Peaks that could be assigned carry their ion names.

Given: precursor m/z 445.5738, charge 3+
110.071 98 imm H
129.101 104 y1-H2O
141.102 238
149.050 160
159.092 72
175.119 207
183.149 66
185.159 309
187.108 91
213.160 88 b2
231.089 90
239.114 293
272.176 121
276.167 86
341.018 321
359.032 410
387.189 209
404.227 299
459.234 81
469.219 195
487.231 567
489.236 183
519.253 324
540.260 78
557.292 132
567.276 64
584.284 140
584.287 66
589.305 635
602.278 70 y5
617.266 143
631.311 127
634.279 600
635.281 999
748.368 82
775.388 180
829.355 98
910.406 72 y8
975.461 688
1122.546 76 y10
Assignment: VIVIGHNPEDNK
Reliability: toss-up
Observed mass: 1333.700 Da

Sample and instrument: Cleaved with trypsin.